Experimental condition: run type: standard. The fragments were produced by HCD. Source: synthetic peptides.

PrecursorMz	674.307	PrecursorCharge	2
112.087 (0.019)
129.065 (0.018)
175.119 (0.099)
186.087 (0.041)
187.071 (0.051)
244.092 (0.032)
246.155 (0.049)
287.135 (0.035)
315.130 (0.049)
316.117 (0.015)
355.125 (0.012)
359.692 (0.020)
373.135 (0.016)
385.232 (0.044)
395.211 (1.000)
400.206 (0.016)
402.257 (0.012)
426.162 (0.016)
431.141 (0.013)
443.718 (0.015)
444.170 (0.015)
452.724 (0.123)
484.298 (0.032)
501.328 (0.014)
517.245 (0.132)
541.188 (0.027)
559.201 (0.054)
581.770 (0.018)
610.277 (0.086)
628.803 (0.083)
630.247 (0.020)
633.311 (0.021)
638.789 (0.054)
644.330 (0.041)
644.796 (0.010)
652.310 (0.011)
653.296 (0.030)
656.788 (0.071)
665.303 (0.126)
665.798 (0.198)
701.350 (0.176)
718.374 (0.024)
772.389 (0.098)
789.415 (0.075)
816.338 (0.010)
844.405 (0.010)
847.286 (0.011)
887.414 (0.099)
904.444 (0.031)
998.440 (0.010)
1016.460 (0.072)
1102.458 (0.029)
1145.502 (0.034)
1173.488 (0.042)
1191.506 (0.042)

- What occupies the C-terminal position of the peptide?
  R, that is, arginine.

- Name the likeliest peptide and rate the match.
  #1 AGGEEDAGC[Carbamidomethyl]VRAR: firm

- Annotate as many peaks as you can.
  395.211,y(7) 2+
665.798,parent-NH3 2+
701.350,y(6)-NH3
517.245,y(9) 2+
665.303,parent-H2O 2+
452.724,y(8) 2+
175.119,y(1)
887.414,y(8)-NH3
772.389,y(7)-NH3
610.277,y(11) 2+
789.415,y(7)
1016.460,y(9)-NH3
559.201,b(6)
638.789,y(12) 2+
187.071,int. GE
246.155,y(2)
315.130,b(4)
385.232,y(3)-NH3
1173.488,b(12)
644.330,y(5)-NH3
186.087,b(3)
287.135,a(4)
1145.502,y(10)-NH3
244.092,int. GGE
484.298,y(4)-NH3
904.444,y(8)
1102.458,b(11)
541.188,b(6)-H2O
718.374,y(6)
359.692,y(6) 2+
112.087,immonium R-NH3
581.770,y(10) 2+
129.065,b(2)
426.162,b(5)-H2O
373.135,int. GGEE
443.718,y(8)-H2O 2+
444.170,b(5)
501.328,y(4)
431.141,int. GEED
402.257,y(3)
847.286,b(9)

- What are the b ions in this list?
  b2, b3, b4, b5, b6, b9, b11 and b12.

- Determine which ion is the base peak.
  That peak, m/z 395.211, is y(7) 2+: the last 7 residues (AGCVRAR), charge 2+.

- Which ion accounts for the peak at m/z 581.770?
  At m/z 581.770 the ion is y(10) 2+, which denotes the last 10 residues (EEDAGCVRAR), charge 2+.

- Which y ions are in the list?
  y1, y2, y3, y4, y6, y7, y8, y9, y10, y11 and y12.